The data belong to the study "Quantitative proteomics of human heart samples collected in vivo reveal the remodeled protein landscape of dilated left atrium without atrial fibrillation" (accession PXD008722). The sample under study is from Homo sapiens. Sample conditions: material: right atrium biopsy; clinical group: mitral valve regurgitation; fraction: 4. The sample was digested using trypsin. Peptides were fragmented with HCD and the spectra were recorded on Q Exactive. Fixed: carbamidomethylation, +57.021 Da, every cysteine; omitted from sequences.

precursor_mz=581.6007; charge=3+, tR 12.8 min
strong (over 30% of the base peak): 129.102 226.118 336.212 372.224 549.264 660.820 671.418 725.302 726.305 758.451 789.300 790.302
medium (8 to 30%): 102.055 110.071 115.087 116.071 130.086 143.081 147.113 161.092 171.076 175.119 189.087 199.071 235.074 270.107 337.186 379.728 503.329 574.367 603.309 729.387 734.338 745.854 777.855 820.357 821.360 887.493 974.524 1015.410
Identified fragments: 102.055 [imm. E], 161.092 [a2], 171.076 [b2-H2O], 175.119 [y1], 189.087 [b2], 336.212 [y6 2+], 379.728 [y7 2+], 503.329 [y4], 574.367 [y5], 603.309 [y12 2+], 660.820 [y13 2+], 671.418 [y6], 734.338 [y14 2+], 745.854 [y15-CH4SO 2+], 758.451 [y7], 777.855 [y15 2+], 887.493 [y8], 974.524 [y9]
Hits:
  STSM(+15.99)DSGSSESPASLKR, 0.99
Modified residues: oxidation on M4
Molecular formula: C67H115N21O31S
Intensity explained: 37%
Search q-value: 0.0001
Measured neutral mass: 1741.780 Da
Residues the ladder does not order: S1-T2, S6-S8, S14-K16